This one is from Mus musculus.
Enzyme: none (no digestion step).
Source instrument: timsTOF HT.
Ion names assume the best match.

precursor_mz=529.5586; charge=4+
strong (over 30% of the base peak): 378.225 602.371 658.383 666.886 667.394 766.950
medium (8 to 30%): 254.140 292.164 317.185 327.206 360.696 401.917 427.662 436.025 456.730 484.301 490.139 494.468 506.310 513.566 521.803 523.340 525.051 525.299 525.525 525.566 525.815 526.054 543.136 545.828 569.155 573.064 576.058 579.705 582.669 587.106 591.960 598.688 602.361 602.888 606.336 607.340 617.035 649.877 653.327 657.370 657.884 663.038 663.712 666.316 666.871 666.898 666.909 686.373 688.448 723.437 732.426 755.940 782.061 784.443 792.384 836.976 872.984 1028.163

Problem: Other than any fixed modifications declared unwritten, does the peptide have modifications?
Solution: None to report.

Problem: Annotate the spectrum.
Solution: 606.336 y6; 545.828 y10²⁺; 602.371 y11²⁺ +L; 401.917 y11³⁺; 666.886 y12²⁺ +E; 723.437 y13²⁺ +L; 766.950 y14²⁺ +S; 872.984 y16²⁺ +PD; 663.038 y18³⁺ +KN; 292.164 b5²⁺; 598.688 b16³⁺; 657.884 y12-H2O²⁺; 658.383 y12-NH3²⁺; 653.327 b6-NH3; 525.051 prec-H2O⁴⁺; 525.299 prec-NH3⁴⁺

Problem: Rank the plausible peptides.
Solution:
1) KKNPDSLELIRSKAGRVFG (confidence 99%)